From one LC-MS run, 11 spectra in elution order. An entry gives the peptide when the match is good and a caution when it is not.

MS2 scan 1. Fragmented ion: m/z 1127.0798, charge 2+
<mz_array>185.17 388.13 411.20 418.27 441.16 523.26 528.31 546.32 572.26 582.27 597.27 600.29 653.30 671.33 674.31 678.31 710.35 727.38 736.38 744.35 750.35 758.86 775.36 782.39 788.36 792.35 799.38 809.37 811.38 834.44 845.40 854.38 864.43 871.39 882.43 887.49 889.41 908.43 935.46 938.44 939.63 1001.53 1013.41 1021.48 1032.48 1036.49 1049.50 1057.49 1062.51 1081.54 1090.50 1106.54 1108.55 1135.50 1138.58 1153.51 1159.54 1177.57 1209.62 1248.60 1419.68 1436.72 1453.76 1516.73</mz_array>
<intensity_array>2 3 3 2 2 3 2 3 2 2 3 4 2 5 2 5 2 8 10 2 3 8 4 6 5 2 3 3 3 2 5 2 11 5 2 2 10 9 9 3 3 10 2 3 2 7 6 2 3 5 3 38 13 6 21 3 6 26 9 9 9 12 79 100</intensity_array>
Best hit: VIEEEAQPFAHNQNVQASLK selected as M+1
Posterior probability: 90%
Formula: C98H154N28O33
Species: Toxoplasma gondii
Fragment ions: 185.17 a2; 388.13 int. EEE; 418.27 y4; 528.31 y5-H2O; 546.32 y5; 582.27 b5-H2O; 600.29 b5; 653.30 b6-H2O; 671.33 b6; 674.31 b12-H2O^2+; 727.38 y13^2+; 799.38 b7; 845.40 b15-NH3^2+; 882.43 y16-H2O^2+; 887.49 y8; 1001.53 y9; 1138.58 y10; 1209.62 y11; 1436.72 y13-NH3; 1453.76 y13

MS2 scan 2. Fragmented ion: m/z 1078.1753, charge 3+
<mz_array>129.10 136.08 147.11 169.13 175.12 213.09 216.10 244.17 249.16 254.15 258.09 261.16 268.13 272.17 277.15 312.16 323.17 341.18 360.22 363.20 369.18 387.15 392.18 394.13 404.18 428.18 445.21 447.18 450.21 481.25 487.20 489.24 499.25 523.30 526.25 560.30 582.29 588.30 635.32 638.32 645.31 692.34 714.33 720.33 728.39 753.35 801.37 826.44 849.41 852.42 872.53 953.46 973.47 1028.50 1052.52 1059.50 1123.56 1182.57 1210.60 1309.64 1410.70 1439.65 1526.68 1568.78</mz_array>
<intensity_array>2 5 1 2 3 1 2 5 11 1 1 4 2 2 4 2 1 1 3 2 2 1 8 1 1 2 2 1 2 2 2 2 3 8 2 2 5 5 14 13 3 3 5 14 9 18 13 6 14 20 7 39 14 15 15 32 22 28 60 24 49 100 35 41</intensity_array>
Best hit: YIDPVGSSATKPSENSASPC[Carbamidomethyl]TQTVDDYVNK selected as M+2
Posterior probability: 95%
Formula: C136H212N36O53S
Species: Toxoplasma gondii
Fragment ions: 129.10 y1-H2O; 136.08 immonium Y; 147.11 y1; 213.09 int. DP; 249.16 a2; 254.15 int. PVG; 258.09 int. PC[Carbamidomethyl]; 261.16 y2; 277.15 b2; 312.16 int. DPV; 341.18 int. PVGS; 360.22 y3; 369.18 int. DPVG; 392.18 b3; 394.13 int. DDY; 428.18 int. PSEN; 487.20 int. PC[Carbamidomethyl]TQ; 489.24 b4; 499.25 int. PVGSSA; 523.30 y4; 588.30 b5; 638.32 y5; 645.31 b6; 720.33 y12^2+; 753.35 y6; 801.37 b8-H2O; 852.42 y7; 953.46 y8; 973.47 b10-H2O; 1182.57 y10; 1439.65 y12; 1526.68 y13

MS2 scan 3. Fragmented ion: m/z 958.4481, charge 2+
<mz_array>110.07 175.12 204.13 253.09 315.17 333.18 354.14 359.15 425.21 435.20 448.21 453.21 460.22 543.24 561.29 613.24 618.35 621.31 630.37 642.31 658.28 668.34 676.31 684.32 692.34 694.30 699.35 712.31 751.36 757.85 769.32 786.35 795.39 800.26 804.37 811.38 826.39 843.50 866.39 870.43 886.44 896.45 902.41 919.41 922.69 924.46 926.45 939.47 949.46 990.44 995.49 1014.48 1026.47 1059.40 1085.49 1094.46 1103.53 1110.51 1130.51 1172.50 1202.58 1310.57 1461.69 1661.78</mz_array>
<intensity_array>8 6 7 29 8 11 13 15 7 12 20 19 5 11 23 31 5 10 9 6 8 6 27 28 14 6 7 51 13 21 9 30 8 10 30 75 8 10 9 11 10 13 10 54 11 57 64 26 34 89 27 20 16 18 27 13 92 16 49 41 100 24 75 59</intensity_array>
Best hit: HDTVC[Carbamidomethyl]VVLADQDLDEGK selected as M+2
Posterior probability: 90%
Formula: C79H128N22O31S
Fragment ions: 110.07 immonium H; 204.13 y2; 253.09 b2; 315.17 y3-H2O; 333.18 y3; 354.14 b3; 425.21 a4; 435.20 b4-H2O; 448.21 y4; 453.21 b4; 460.22 int. TVC[Carbamidomethyl]V; 561.29 y5; 613.24 b5; 676.31 y6; 684.32 a6; 694.30 b6-H2O; 712.31 b6; 786.35 y7-H2O; 804.37 y7; 811.38 b7; 919.41 y8; 924.46 b8; 990.44 y9; 995.49 b9; 1103.53 y10; 1202.58 y11; 1461.69 y13

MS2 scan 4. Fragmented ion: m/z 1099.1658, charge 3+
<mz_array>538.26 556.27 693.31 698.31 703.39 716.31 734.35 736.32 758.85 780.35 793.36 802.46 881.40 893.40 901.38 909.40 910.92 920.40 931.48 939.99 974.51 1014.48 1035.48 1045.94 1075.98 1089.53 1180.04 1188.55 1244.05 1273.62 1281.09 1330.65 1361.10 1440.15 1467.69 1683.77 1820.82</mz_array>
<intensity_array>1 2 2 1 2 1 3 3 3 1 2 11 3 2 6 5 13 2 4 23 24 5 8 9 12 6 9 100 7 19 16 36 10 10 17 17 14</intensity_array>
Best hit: GGLTSGTC[Carbamidomethyl]GQPQC[Carbamidomethyl]AVHSEHGPSDGDVC[Carbamidomethyl]LAALR selected as M+1
Posterior probability: 90%
Formula: C132H212N44O49S3
Fragment ions: 556.27 b7-H2O; 693.31 int. PQC[Carbamidomethyl]AVH; 703.39 y6; 716.31 b8-H2O; 734.35 y14^2+; 802.46 y7; 901.38 b10-H2O; 910.92 y17^2+; 974.51 y9; 1075.98 y20^2+; 1089.53 y10; 1180.04 y22-NH3^2+; 1188.55 y22^2+; 1244.05 y23-NH3^2+; 1273.62 y12; 1281.09 y24^2+; 1330.65 y13; 1361.10 y25^2+; 1440.15 y27^2+; 1467.69 y14; 1683.77 y16; 1820.82 y17

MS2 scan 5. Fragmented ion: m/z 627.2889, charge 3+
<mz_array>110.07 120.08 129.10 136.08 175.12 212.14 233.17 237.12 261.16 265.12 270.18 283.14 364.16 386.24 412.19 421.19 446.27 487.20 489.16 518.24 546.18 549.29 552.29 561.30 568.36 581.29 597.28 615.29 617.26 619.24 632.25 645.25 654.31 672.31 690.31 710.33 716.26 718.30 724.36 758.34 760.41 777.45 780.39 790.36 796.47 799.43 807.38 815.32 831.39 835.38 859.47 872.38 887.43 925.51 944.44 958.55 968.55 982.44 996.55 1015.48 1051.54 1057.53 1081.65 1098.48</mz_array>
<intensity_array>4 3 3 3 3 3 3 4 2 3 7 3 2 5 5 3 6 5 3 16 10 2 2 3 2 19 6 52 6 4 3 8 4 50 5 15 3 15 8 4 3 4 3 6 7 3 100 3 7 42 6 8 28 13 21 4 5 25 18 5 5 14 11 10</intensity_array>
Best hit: TYFLQ[Deamidated]QPEYC[Carbamidomethyl]AETTK
Posterior probability: 25%
Fragment ions: 120.08 immonium F; 129.10 y1-H2O; 136.08 immonium Y; 237.12 a2; 265.12 b2; 412.19 b3; 549.29 y5; 654.31 b5; 872.38 y7; 1098.48 y9

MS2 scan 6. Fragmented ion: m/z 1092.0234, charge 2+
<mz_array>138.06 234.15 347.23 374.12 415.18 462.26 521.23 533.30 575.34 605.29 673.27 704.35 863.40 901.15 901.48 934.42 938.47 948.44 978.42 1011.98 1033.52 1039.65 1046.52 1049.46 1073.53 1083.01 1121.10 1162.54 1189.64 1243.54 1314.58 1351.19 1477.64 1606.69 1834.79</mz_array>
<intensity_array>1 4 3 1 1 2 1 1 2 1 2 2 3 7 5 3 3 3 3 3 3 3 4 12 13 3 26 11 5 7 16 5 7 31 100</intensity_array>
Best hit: AVDEEELADRDAYELDISK selected as M+2
Posterior probability: 99%
Formula: C92H145N23O38
Species: Toxoplasma gondii
Fragment ions: 234.15 y2; 347.23 y3; 374.12 int. DEE; 415.18 b4; 462.26 y4; 575.34 y5; 673.27 b6; 938.47 y8; 948.44 y16^2+; 1243.54 b11; 1314.58 b12; 1477.64 b13; 1606.69 b14; 1834.79 b16

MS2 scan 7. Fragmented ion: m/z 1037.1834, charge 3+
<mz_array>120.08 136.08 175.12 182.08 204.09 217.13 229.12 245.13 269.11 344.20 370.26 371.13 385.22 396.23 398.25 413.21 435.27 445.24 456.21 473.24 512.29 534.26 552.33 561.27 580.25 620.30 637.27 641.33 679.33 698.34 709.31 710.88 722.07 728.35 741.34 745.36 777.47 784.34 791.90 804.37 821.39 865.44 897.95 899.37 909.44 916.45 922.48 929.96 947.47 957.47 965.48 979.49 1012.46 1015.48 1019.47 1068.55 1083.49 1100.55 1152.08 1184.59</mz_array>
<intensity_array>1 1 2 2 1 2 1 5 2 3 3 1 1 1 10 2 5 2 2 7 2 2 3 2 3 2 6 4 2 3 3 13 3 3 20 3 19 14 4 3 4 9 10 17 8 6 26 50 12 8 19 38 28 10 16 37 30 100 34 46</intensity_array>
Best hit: RQIPGPKPGC[Carbamidomethyl]FVSGTM[Oxidation]EVLEPAPFVESY selected as M+1
Posterior probability: 80%
Lower-ranked matches: RQIPGPKP[Oxidation]GC[Carbamidomethyl]FVSGTMEVLEPAPFVESY selected as M+1 (confidence 10%)
Same sequence; the site is what is uncertain.
Species: Toxoplasma gondii
Fragment ions (best match): 120.08 immonium F; 136.08 immonium Y; 182.08 y1; 217.13 int. PF-CO; 229.12 int. EV; 245.13 int. PF; 269.11 y2; 344.20 int. PFV; 370.26 a3; 398.25 b3; 473.24 int. PFVE; 552.33 b5; 641.33 int. PAPFVE; 741.34 y6; 777.47 b7; 791.90 b15^2+; 865.44 b16^2+; 909.44 y8; 929.96 b17^2+; 979.49 b18^2+; 1100.55 b20^2+; 1184.59 b22^2+

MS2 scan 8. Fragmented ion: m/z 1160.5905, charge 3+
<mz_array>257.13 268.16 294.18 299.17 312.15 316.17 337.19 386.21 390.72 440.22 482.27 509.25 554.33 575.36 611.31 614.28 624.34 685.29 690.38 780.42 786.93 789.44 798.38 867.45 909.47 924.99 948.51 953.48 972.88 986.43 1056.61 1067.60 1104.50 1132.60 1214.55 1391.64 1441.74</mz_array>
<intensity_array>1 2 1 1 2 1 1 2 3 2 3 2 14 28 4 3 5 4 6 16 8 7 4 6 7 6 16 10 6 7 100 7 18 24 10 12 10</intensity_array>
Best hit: AVQSPGATGDADGSPVDAGLASLEQQPAVVDPAFLK selected as M+1
Posterior probability: 90%
Formula: C151H240N40O54
Species: Toxoplasma gondii
Fragment ions: 257.13 int. QQ; 268.16 int. PAV; 299.17 b3; 312.15 int. PVD; 316.17 int. PAF; 337.19 y6-NH3^2+; 386.21 b4; 440.22 int. PVDAG; 575.36 y5; 611.31 b7; 690.38 y6; 789.44 y7; 1056.61 y10; 1214.55 b14; 1441.74 y13

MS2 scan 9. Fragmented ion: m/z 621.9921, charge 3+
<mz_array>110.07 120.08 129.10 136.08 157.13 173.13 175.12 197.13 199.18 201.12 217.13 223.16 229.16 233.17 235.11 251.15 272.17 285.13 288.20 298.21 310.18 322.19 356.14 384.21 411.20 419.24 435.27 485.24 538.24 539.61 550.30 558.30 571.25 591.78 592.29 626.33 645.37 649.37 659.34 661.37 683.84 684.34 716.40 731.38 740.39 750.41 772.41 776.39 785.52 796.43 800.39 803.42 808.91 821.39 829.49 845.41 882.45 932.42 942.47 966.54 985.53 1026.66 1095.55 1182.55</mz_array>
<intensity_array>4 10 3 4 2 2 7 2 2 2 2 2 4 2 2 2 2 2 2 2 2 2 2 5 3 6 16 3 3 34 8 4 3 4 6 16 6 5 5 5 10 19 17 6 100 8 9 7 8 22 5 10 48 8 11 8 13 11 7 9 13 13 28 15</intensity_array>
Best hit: VFHLDRPSDFVDLFR selected as M+1
Posterior probability: 99%
Formula: C87H127N23O23
Species: Toxoplasma gondii
Fragment ions: 110.07 immonium H; 120.08 immonium F; 175.12 y1; 223.16 int. HL-CO; 251.15 int. HL; 285.13 int. FH; 322.19 y2; 384.21 b3; 435.27 y3; 539.61 y13^3+; 550.30 y4; 626.33 y10^2+; 649.37 y5; 683.84 y11^2+; 684.34 y11^2+ M+1; 731.38 y12-H2O^2+; 740.39 y12^2+; 750.41 b6-H2O; 796.43 y6; 800.39 y13-NH3^2+; 808.91 y13^2+; 882.45 y14^2+; 1095.55 y9

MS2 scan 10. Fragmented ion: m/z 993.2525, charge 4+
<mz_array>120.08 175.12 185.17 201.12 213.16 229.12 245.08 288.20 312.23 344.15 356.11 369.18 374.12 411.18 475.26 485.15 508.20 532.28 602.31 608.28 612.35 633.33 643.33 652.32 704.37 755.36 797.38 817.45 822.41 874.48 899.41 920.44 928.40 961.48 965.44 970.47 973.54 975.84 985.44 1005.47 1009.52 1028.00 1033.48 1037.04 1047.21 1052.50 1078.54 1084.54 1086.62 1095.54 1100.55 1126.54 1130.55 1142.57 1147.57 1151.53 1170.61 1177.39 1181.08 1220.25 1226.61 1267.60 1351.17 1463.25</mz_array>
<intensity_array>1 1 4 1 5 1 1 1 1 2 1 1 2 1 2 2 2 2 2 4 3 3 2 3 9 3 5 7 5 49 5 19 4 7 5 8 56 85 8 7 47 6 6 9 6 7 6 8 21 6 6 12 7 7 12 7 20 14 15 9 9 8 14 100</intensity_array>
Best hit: LVVEDEEETPQNLLTADRYEQLC[Carbamidomethyl]HLVGIASAATQR selected as M+1
Posterior probability: 85%
Formula: C169H274N48O60S
Species: Toxoplasma gondii
Fragment ions: 175.12 y1; 185.17 a2; 201.12 int. VE-CO; 213.16 b2; 229.12 int. VE; 245.08 int. ED; 312.23 b3; 344.15 int. VED; 356.11 int. EDE-H2O; 374.12 int. EDE; 411.18 int. LC[Carbamidomethyl]H; 475.26 y4; 612.35 y12^2+; 633.33 y6; 704.37 y7; 817.45 y8; 874.48 y9; 973.54 y10; 975.84 y26^3+; 1009.52 y27^3+; 1037.04 y18^2+; 1086.62 y11; 1095.54 y29^3+; 1463.25 y26^2+

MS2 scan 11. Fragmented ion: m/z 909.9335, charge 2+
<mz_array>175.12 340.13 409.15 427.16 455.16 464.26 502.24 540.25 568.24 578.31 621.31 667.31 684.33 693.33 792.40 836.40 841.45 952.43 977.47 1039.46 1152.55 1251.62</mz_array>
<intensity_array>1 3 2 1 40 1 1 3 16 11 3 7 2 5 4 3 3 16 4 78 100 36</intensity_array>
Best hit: C[Pyro-carbamidomethyl]PVDLVLSC[Carbamidomethyl]VDNFAAR
Posterior probability: 70%
Fragment ions: 175.12 y1; 340.13 b3; 427.16 a4; 455.16 b4; 464.26 y4; 540.25 a5; 568.24 b5; 578.31 y5; 667.31 b6; 693.33 y6; 792.40 y7; 952.43 y8; 1039.46 y9; 1152.55 y10; 1251.62 y11

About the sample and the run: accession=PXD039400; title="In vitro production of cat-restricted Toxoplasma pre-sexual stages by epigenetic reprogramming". The study covers Homo sapiens and Toxoplasma gondii RH. Recorded for this sample: strain: RH AP2XII-1 mAID / AP2XI-2 mAID; material: infected human foreskin fibroblast cells; genotype: AP2XII-1 and AP2XI-2 conditional double knockdown (auxin-inducible degron); treatment: indole-3-acetic acid (AP2 depletion); time: 48 h; medium: DMEM with 10% fetal bovine serum. Peptides were produced with trypsin as the protease. Measurements were performed with Q Exactive HF as the instrument.